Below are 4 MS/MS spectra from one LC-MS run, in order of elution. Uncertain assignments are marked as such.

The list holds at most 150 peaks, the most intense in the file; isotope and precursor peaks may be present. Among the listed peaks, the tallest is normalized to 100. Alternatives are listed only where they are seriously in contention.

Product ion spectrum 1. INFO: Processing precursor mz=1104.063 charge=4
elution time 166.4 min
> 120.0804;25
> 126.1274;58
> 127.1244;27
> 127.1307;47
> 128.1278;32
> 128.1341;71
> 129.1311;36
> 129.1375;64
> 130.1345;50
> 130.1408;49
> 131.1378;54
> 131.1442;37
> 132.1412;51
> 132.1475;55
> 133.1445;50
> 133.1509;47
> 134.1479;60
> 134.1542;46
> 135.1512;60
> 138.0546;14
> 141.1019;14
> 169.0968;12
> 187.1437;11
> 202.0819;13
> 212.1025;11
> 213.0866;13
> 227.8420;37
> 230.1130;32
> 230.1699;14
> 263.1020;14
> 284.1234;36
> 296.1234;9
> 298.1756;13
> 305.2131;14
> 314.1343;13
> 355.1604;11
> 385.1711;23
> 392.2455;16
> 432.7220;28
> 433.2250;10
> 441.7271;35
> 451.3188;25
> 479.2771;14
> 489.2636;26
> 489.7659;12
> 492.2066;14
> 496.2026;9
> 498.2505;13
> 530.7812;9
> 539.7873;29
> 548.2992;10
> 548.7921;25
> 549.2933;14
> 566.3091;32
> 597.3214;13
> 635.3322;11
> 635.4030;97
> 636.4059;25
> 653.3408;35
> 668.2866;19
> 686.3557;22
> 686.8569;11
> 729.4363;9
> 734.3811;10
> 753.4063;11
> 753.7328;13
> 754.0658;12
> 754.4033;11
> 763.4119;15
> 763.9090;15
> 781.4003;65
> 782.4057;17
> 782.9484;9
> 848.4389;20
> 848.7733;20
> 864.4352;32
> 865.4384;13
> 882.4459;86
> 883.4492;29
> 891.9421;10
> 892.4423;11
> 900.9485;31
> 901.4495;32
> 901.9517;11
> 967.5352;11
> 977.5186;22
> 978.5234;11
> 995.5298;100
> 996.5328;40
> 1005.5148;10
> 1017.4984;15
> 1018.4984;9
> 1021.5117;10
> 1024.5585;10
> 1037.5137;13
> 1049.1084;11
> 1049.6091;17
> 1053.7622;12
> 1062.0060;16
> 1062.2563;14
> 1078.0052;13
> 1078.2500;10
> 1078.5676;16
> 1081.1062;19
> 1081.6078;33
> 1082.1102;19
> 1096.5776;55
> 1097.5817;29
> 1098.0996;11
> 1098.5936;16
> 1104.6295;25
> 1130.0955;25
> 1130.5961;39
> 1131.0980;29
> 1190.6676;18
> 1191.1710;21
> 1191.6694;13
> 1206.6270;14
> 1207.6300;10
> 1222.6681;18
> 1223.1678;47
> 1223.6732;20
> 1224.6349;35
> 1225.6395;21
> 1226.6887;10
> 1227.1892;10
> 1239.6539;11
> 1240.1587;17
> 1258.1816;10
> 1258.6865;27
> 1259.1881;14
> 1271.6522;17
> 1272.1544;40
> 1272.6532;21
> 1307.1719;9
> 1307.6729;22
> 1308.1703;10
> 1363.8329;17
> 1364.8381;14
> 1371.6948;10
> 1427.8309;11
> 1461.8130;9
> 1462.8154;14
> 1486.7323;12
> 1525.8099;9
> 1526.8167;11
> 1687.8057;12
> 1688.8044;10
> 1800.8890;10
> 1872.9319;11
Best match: [TMTpro]-SSSSQTLTQFDSNIAPADPDTAIVHPVPIRM[Oxidation]T[Phospho]PSK[TMTpro] [secure, 98%]
Mods: a TMTpro tag on the N-terminus, oxidation on M31, phosphorylation on T32 and a TMTpro tag on K35
Share of listed intensity explained: 76%
Cleavages seen: 18 of 34
Order not fixed by the main ion series: S12-N13, P16-D18, P19-H25, P26-T32, P33-S34
Fragment assignments:
m/z 120.0804: F immonium
m/z 126.1274: reporter ion
m/z 127.1244: reporter ion
m/z 127.1307: reporter ion
m/z 128.1278: reporter ion
m/z 128.1341: reporter ion
m/z 129.1311: reporter ion
m/z 129.1375: reporter ion
m/z 130.1345: reporter ion
m/z 130.1408: reporter ion
m/z 131.1378: reporter ion
m/z 131.1442: reporter ion
m/z 132.1412: reporter ion
m/z 132.1475: reporter ion
m/z 133.1445: reporter ion
m/z 133.1509: reporter ion
m/z 134.1479: reporter ion
m/z 134.1542: reporter ion
m/z 135.1512: reporter ion
m/z 141.1019: AP-CO internal
m/z 169.0968: AP internal
m/z 202.0819: SN internal
m/z 212.1025: QT-H2O internal
m/z 213.0866: DP internal
m/z 230.1130: QT internal
m/z 263.1020: FD internal
m/z 284.1234: PAD internal
m/z 296.1234: PDT-H2O internal
m/z 305.2131: whole tag
m/z 314.1343: PDT internal
m/z 355.1604: APAD internal
m/z 385.1711: PDTA internal
m/z 392.2455: b1
m/z 451.3188: y1
m/z 479.2771: b2
m/z 492.2066: TQFD internal
m/z 496.2026: PADPD internal
m/z 548.2992: b3-H2O
m/z 566.3091: b3
m/z 597.3214: PDTAIV internal
m/z 635.3322: b4-H2O
m/z 635.4030: y3
m/z 636.4059: y3 M+1
m/z 653.3408: b4
m/z 753.4063: a5
m/z 763.4119: y10++
m/z 763.9090: y10++ M+1
m/z 781.4003: b5
m/z 782.4057: b5 M+1
m/z 782.9484: y11-H3PO4++
m/z 864.4352: b6-H2O
m/z 865.4384: b6-H2O M+1
m/z 882.4459: b6
m/z 883.4492: b6 M+1
m/z 967.5352: a7
m/z 977.5186: b7-H2O
m/z 978.5234: b7-H2O M+1
m/z 995.5298: b7
m/z 996.5328: b7 M+1
m/z 1078.5676: b8-H2O
m/z 1081.1062: y17-H3PO4++
m/z 1081.6078: y17-H3PO4++ M+1
m/z 1082.1102: y17-H3PO4++ M+2
m/z 1096.5776: b8
m/z 1097.5817: b8 M+1
m/z 1098.0996: y17-CH4SO++
m/z 1098.5936: y17-CH4SO++ M+1
m/z 1130.0955: y17++
m/z 1130.5961: y17++ M+1
m/z 1131.0980: y17++ M+2
m/z 1206.6270: b9-H2O
m/z 1207.6300: b9-H2O M+1
m/z 1222.6681: y20-H3PO4++
m/z 1223.1678: y20-H3PO4++ M+1
m/z 1223.6732: y20-H3PO4++ M+2
m/z 1224.6349: b9
m/z 1225.6395: b9 M+1
m/z 1239.6539: y20-CH4SO++
m/z 1240.1587: y20-CH4SO++ M+1
m/z 1258.1816: y21-H3PO4++
m/z 1258.6865: y21-H3PO4++ M+1
m/z 1259.1881: y21-H3PO4++ M+2
m/z 1271.6522: y20++
m/z 1272.1544: y20++ M+1
m/z 1272.6532: y20++ M+2
m/z 1307.1719: y21++
m/z 1307.6729: y21++ M+1
m/z 1308.1703: y21++ M+2
m/z 1371.6948: b10
m/z 1427.8309: y10-H3PO4
m/z 1461.8130: y10-CH4SO
m/z 1462.8154: y10-CH4SO M+1
m/z 1486.7323: b11
m/z 1525.8099: y10
m/z 1526.8167: y10 M+1
m/z 1687.8057: b13
m/z 1688.8044: b13 M+1
m/z 1800.8890: b14

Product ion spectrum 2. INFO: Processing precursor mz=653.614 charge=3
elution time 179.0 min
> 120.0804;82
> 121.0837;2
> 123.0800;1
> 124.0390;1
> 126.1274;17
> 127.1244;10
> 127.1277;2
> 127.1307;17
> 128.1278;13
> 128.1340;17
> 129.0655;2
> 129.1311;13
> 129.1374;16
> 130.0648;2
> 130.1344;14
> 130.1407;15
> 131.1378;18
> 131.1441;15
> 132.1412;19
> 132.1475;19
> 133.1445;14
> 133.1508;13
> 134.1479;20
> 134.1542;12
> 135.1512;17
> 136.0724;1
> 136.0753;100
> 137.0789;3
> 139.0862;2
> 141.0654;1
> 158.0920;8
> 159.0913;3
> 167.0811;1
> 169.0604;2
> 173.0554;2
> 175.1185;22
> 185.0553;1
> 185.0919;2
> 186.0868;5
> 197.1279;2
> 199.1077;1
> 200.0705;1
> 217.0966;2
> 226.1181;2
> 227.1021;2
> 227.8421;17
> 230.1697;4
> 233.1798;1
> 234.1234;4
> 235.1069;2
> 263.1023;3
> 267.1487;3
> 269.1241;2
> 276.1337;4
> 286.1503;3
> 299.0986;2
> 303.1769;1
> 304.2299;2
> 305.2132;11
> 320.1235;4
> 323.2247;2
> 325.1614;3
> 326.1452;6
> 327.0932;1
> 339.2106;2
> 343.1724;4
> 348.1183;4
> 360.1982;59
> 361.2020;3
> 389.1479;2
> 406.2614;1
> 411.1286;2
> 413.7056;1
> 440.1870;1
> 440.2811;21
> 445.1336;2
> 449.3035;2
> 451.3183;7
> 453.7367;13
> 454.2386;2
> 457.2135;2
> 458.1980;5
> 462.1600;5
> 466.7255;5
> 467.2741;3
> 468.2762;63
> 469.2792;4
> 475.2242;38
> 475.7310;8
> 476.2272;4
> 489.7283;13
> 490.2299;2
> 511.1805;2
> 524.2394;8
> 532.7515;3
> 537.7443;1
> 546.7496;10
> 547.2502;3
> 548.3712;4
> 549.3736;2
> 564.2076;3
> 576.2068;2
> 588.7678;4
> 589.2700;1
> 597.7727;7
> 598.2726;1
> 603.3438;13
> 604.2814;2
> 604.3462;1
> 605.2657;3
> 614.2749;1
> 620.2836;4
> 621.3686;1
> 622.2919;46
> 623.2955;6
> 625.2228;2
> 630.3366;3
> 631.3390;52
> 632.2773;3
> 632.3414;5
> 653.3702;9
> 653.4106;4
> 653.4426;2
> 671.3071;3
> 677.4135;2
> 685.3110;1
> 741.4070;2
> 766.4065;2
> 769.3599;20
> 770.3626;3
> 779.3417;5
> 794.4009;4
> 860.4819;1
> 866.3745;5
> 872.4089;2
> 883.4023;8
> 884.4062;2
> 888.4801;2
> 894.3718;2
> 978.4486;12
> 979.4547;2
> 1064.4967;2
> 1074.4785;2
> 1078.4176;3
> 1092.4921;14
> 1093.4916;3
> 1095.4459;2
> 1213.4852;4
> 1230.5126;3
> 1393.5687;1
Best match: [TMTpro]-YYYS[Phospho]DNFFDGQR [secure, 99%]
Mods: a TMTpro tag on the N-terminus and phosphorylation on S4
Share of listed intensity explained: 78%
Cleavages seen: 10 of 11
Order not fixed by the main ion series: S4-D5
Fragment assignments:
m/z 120.0804: F immonium
m/z 121.0837: F immonium M+1
m/z 126.1274: reporter ion
m/z 127.1244: reporter ion
m/z 127.1277: reporter ion
m/z 127.1307: reporter ion
m/z 128.1278: reporter ion
m/z 128.1340: reporter ion
m/z 129.1311: reporter ion
m/z 129.1374: reporter ion
m/z 130.1344: reporter ion
m/z 130.1407: reporter ion
m/z 131.1378: reporter ion
m/z 131.1441: reporter ion
m/z 132.1412: reporter ion
m/z 132.1475: reporter ion
m/z 133.1445: reporter ion
m/z 133.1508: reporter ion
m/z 134.1479: reporter ion
m/z 134.1542: reporter ion
m/z 135.1512: reporter ion
m/z 136.0753: Y immonium
m/z 137.0789: Y immonium M+1
m/z 158.0920: y1-NH3
m/z 173.0554: DG internal
m/z 175.1185: y1
m/z 186.0868: GQ internal
m/z 235.1069: FD-CO internal
m/z 263.1023: FD internal
m/z 286.1503: y2-NH3
m/z 303.1769: y2
m/z 305.2132: whole tag
m/z 320.1235: FDG internal
m/z 343.1724: y3-NH3
m/z 360.1982: y3
m/z 361.2020: y3 M+1
m/z 389.1479: y9+++
m/z 440.2811: a1
m/z 457.2135: y4-H2O
m/z 458.1980: y4-NH3
m/z 468.2762: b1
m/z 469.2792: b1 M+1
m/z 475.2242: y4
m/z 476.2272: y4 M+1
m/z 603.3438: a2
m/z 604.2814: y5-H2O
m/z 604.3462: a2 M+1
m/z 605.2657: y5-NH3
m/z 622.2919: y5
m/z 623.2955: y5 M+1
m/z 631.3390: b2
m/z 632.3414: b2 M+1
m/z 766.4065: a3
m/z 769.3599: y6
m/z 770.3626: y6 M+1
m/z 794.4009: b3
m/z 866.3745: y7-NH3
m/z 883.4023: y7
m/z 884.4062: y7 M+1
m/z 978.4486: b5-H3PO4
m/z 979.4547: b5-H3PO4 M+1
m/z 1092.4921: b6-H3PO4
m/z 1093.4916: b6-H3PO4 M+1
m/z 1230.5126: y10-H3PO4
m/z 1393.5687: y11-H3PO4

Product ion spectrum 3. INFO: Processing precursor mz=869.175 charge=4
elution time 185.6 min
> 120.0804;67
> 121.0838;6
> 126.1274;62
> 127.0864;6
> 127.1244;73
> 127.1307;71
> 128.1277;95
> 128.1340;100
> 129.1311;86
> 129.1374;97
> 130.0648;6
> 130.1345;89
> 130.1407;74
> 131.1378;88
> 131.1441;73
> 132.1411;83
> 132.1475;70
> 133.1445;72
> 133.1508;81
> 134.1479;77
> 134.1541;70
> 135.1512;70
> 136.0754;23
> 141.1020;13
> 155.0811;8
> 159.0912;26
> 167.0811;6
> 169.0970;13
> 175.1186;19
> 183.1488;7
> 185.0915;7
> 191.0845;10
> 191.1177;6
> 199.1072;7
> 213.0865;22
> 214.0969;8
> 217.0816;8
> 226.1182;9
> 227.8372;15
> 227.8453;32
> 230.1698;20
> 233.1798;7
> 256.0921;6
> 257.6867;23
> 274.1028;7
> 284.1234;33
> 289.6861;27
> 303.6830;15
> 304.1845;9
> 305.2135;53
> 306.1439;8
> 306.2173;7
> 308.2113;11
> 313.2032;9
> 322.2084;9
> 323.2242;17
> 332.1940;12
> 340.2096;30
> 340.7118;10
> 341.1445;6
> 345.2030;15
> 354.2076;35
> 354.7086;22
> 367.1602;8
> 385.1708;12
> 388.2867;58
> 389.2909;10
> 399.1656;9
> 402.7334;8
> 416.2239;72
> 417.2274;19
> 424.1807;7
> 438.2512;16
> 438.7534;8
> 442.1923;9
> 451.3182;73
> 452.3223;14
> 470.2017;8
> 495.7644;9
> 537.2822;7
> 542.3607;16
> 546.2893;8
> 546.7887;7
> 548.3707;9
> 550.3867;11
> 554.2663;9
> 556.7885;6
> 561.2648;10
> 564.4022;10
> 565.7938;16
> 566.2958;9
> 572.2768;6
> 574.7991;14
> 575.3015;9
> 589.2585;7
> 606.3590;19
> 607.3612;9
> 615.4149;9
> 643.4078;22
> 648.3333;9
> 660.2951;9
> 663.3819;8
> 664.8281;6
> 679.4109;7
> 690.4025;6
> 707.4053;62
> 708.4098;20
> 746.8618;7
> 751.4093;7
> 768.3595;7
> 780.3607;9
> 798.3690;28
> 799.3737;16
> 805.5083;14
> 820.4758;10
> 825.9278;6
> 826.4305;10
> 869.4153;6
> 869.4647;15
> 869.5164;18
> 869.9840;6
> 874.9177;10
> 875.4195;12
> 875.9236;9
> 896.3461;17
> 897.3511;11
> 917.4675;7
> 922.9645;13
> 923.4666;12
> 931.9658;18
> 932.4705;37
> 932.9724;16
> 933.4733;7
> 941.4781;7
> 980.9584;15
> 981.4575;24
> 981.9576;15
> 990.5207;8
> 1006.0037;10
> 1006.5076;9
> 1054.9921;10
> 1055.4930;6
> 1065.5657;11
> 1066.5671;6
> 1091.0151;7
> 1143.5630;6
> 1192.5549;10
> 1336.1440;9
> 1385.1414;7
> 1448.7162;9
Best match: [Acetyl]-MK[TMTpro]TPADTGFAFPDWAYK[TMTpro]PESS[Phospho]PGSR [favoured, 70%]; or [Acetyl]-MK[TMTpro]TPADTGFAFPDWAYK[TMTpro]PES[Phospho]SPGSR [outside chance, 25%]
The site of the modification is ambiguous.
Fragment assignments for the first candidate:
m/z 120.0804: F immonium
m/z 121.0838: F immonium M+1
m/z 126.1274: reporter ion
m/z 127.1244: reporter ion
m/z 127.1307: reporter ion
m/z 128.1277: reporter ion
m/z 128.1340: reporter ion
m/z 129.1311: reporter ion
m/z 129.1374: reporter ion
m/z 130.1345: reporter ion
m/z 130.1407: reporter ion
m/z 131.1378: reporter ion
m/z 131.1441: reporter ion
m/z 132.1411: reporter ion
m/z 132.1475: reporter ion
m/z 133.1445: reporter ion
m/z 133.1508: reporter ion
m/z 134.1479: reporter ion
m/z 134.1541: reporter ion
m/z 135.1512: reporter ion
m/z 136.0754: Y immonium
m/z 159.0912: W immonium
m/z 175.1186: y1
m/z 256.0921: DTG-H2O internal
m/z 274.1028: DTG internal
m/z 284.1234: PAD internal
m/z 303.6830: b2++
m/z 304.1845: b2++ M+1
m/z 305.2135: whole tag
m/z 306.1439: TGF internal
m/z 306.2173: whole tag M+1
m/z 345.2030: b3-H2O++
m/z 354.2076: b3++
m/z 354.7086: b3++ M+1
m/z 385.1708: TPAD internal
m/z 399.1656: PDW internal
m/z 402.7334: b4++
m/z 416.2239: y4
m/z 417.2274: y4 M+1
m/z 438.2512: b5++
m/z 438.7534: b5++ M+1
m/z 442.1923: PADTG internal
m/z 470.2017: PDWA internal
m/z 495.7644: b6++
m/z 537.2822: b7-H2O++
m/z 546.2893: b7++
m/z 546.7887: b7++ M+1
m/z 565.7938: b8-H2O++
m/z 566.2958: b8-H2O++ M+1
m/z 572.2768: y6-H3PO4
m/z 574.7991: b8++
m/z 575.3015: b8++ M+1
m/z 589.2585: PADTGF internal
m/z 606.3590: b2
m/z 607.3612: b2 M+1
m/z 648.3333: b9++
m/z 664.8281: y9++
m/z 679.4109: a3
m/z 707.4053: b3
m/z 708.4098: b3 M+1
m/z 798.3690: y8-H3PO4
m/z 799.3737: y8-H3PO4 M+1
m/z 825.9278: y12-H3PO4++
m/z 826.4305: y12-H3PO4++ M+1
m/z 874.9177: y12++
m/z 875.4195: y12++ M+1
m/z 875.9236: y12++ M+2
m/z 896.3461: y8
m/z 897.3511: y8 M+1
m/z 931.9658: y14-H3PO4++
m/z 932.4705: y14-H3PO4++ M+1
m/z 932.9724: y14-H3PO4++ M+2
m/z 933.4733: y14-H3PO4++ M+3
m/z 980.9584: y14++
m/z 981.4575: y14++ M+1
m/z 981.9576: y14++ M+2
m/z 990.5207: b6
m/z 1065.5657: PDWAYK[TMTpro] internal
m/z 1066.5671: PDWAYK[TMTpro] internal M+1

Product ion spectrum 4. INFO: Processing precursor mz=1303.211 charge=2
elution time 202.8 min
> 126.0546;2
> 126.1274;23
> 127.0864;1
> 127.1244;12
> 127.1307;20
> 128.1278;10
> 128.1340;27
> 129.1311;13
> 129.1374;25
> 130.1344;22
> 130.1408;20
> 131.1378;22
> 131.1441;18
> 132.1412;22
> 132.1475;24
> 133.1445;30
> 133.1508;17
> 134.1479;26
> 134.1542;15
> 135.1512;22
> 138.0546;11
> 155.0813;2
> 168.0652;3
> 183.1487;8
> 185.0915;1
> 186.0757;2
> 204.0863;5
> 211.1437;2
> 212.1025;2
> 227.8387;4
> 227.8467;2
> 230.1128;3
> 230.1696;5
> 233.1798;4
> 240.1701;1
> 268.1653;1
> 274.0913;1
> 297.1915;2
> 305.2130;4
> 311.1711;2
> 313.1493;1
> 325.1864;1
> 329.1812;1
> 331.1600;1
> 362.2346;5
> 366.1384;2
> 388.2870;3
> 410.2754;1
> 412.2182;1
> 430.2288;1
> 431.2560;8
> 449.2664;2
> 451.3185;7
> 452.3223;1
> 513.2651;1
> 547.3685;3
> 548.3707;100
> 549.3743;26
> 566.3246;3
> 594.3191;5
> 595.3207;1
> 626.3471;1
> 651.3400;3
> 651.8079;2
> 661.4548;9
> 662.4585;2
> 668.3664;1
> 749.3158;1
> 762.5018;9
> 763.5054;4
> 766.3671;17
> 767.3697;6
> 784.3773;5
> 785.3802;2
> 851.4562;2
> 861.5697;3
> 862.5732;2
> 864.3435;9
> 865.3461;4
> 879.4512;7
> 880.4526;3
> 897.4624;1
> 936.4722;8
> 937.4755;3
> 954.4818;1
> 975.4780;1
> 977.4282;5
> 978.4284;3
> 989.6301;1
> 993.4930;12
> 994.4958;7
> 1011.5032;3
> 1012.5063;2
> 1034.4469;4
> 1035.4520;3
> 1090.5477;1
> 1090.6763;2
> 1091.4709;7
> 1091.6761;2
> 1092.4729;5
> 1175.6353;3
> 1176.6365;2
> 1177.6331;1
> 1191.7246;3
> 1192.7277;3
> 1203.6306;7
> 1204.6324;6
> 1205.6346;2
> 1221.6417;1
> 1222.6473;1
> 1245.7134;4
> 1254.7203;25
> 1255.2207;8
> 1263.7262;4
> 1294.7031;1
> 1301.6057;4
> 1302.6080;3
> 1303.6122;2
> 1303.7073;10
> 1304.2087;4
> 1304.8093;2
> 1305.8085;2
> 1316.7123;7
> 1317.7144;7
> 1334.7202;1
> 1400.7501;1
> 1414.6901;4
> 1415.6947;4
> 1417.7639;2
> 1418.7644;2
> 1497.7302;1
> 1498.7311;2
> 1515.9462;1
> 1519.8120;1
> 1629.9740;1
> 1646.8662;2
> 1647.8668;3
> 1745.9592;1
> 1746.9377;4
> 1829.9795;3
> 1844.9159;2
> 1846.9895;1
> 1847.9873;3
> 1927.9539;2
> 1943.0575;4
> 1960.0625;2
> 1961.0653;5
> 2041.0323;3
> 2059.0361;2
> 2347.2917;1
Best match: [TMTpro]-GS[Phospho]YGDLGGPIITTQVTIPK[TMTpro] [secure, 99%]
Mods: a TMTpro tag on the N-terminus, phosphorylation on S2 and a TMTpro tag on K19
Share of listed intensity explained: 81%
Cleavages seen: 15 of 18
Order not fixed by the main ion series: S2-G4, P9-I10
Fragment assignments:
m/z 126.1274: reporter ion
m/z 127.0864: GP-CO internal
m/z 127.1244: reporter ion
m/z 127.1307: reporter ion
m/z 128.1278: reporter ion
m/z 128.1340: reporter ion
m/z 129.1311: reporter ion
m/z 129.1374: reporter ion
m/z 130.1344: reporter ion
m/z 130.1408: reporter ion
m/z 131.1378: reporter ion
m/z 131.1441: reporter ion
m/z 132.1412: reporter ion
m/z 132.1475: reporter ion
m/z 133.1445: reporter ion
m/z 133.1508: reporter ion
m/z 134.1479: reporter ion
m/z 134.1542: reporter ion
m/z 135.1512: reporter ion
m/z 155.0813: GP internal
m/z 183.1487: PI-CO internal
m/z 211.1437: PI internal
m/z 212.1025: GGP internal
m/z 230.1128: TQ internal
m/z 268.1653: GPI internal
m/z 305.2130: whole tag
m/z 311.1711: TQV-H2O internal
m/z 313.1493: TTQ-H2O internal
m/z 325.1864: LGGP internal
m/z 329.1812: TQV internal
m/z 331.1600: TTQ internal
m/z 362.2346: b1
m/z 430.2288: TTQV internal
m/z 431.2560: b2-H3PO4
m/z 451.3185: y1
m/z 452.3223: y1 M+1
m/z 548.3707: y2
m/z 549.3743: y2 M+1
m/z 594.3191: b3-H3PO4
m/z 595.3207: b3-H3PO4 M+1
m/z 651.3400: b4-H3PO4
m/z 661.4548: y3
m/z 662.4585: y3 M+1
m/z 749.3158: b4
m/z 762.5018: y4
m/z 763.5054: y4 M+1
m/z 766.3671: b5-H3PO4
m/z 767.3697: b5-H3PO4 M+1
m/z 861.5697: y5
m/z 862.5732: y5 M+1
m/z 864.3435: b5
m/z 865.3461: b5 M+1
m/z 879.4512: b6-H3PO4
m/z 880.4526: b6-H3PO4 M+1
m/z 936.4722: b7-H3PO4
m/z 937.4755: b7-H3PO4 M+1
m/z 977.4282: b6
m/z 978.4284: b6 M+1
m/z 989.6301: y6
m/z 993.4930: b8-H3PO4
m/z 994.4958: b8-H3PO4 M+1
m/z 1034.4469: b7
m/z 1035.4520: b7 M+1
m/z 1090.5477: b9-H3PO4
m/z 1090.6763: y7
m/z 1091.4709: b8
m/z 1091.6761: y7 M+1
m/z 1092.4729: b8 M+1
m/z 1191.7246: y8
m/z 1192.7277: y8 M+1
m/z 1203.6306: b10-H3PO4
m/z 1204.6324: b10-H3PO4 M+1
m/z 1205.6346: b10-H3PO4 M+2
m/z 1294.7031: p-NH3++
m/z 1301.6057: b10
m/z 1302.6080: b10 M+1
m/z 1303.6122: b10 M+2
m/z 1316.7123: b11-H3PO4
m/z 1317.7144: b11-H3PO4 M+1
m/z 1414.6901: b11
m/z 1415.6947: b11 M+1
m/z 1417.7639: b12-H3PO4
m/z 1418.7644: b12-H3PO4 M+1
m/z 1497.7302: b12-H2O
m/z 1498.7311: b12-H2O M+1
m/z 1646.8662: b14-H3PO4
m/z 1647.8668: b14-H3PO4 M+1
m/z 1846.9895: b16-H3PO4
m/z 1960.0625: b17-H3PO4
m/z 1961.0653: b17-H3PO4 M+1
m/z 2041.0323: b17-NH3

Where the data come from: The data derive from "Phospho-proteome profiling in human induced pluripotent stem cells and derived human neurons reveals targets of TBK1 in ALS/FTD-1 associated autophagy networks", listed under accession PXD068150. Organism of origin: Homo sapiens. The proteins underwent trypsin digestion. The technique used to fragment the peptides was HCD.